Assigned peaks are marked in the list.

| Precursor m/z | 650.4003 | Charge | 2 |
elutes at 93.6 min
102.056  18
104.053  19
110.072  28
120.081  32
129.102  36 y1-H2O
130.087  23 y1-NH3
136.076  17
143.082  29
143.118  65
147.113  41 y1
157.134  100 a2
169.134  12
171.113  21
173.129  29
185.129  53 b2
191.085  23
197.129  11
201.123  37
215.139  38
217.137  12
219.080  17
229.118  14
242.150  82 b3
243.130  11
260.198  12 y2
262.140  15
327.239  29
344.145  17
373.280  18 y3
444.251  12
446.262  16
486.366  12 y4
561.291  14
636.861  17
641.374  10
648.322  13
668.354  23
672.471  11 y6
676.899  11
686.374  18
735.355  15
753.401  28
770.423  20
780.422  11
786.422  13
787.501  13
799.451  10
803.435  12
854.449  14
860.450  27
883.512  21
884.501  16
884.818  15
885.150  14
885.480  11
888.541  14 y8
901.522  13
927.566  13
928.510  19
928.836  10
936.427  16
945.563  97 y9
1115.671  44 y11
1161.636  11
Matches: {"ALGIGTDSVILIK": "near certain"}
Modified residues: none
Elemental formula: C59H106N14O18
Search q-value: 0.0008
Protein: Glutamate decarboxylase 2 (Gad2, P48320)
Position in protein: 291-303
Taxon: Mus musculus
Neutral mass: 1298.786 Da

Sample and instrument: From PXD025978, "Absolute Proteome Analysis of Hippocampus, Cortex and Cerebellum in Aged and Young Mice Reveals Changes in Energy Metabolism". The sample analysed here came from Mus musculus. Sample conditions: strain: C57BL/10J; extract: SDS lysate, MED FASP LysC and trypsin digest. Protein digestion was performed with trypsin. Instrument and fragmentation method: Q Exactive HF, HCD.